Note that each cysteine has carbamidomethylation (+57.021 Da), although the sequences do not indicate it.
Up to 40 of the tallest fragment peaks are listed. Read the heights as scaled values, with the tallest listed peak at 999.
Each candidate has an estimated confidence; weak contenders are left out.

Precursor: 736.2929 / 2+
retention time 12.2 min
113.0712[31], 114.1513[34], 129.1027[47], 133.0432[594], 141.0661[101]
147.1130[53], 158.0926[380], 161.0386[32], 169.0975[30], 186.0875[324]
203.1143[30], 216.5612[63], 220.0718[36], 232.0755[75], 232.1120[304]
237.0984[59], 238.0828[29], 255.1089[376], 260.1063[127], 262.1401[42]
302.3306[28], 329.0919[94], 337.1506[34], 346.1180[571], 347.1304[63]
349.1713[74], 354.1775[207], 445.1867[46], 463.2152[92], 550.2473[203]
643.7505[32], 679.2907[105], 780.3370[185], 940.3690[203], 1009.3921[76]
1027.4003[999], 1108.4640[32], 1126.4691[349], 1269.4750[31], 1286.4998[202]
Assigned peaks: 147.1130: y1 +K, 262.1401: y2 +D, 349.1713: y3 +S, 463.2152: y4 +N, 550.2473: y5 +S, 679.2907: y6 +E, 780.3370: y7 +T, 940.3690: y8 +C, 1027.4003: y9 +S, 1126.4691: y10 +V, 1286.4998: y11 +C, 643.7505: y11 2+, 186.0875: b2 +NA, 346.1180: b3 +C, 445.1867: b4 +V, 129.1027: y1-H2O, 1009.3921: y9-H2O, 1108.4640: y10-H2O, 1269.4750: y11-NH3, 329.0919: b3-NH3, 158.0926: a2, 232.0755: AC internal, 232.1120: CV-CO internal, 260.1063: CV internal, 133.0432: C(cam) immonium
Top hit: NACVSCTESNSDK
Confidence: 0.99
Formula: C54H90N18O26S2 | Error: -0.2 ppm | Explained intensity: 82% | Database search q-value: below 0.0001

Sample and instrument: The sample originates from Giardia duodenalis assemblage B. The study tests how stable transfection with a plasmid expressing a foreign gene (E. coli glucuronidase A, GusA, with a puromycin resistance marker) changes the whole proteome of Giardia lamblia WBC6 trophozoites. Untransfected and GusA-transfected trophozoites were compared by label-free shotgun proteomics with three biological replicates each and three repeat injections. The sample: strain: WBC6; material: trophozoites; genotype: wild type (untransfected); medium: modified TYI-S-33. enzyme=trypsin. Fragmentation by HCD; spectra measured on Q Exactive HF.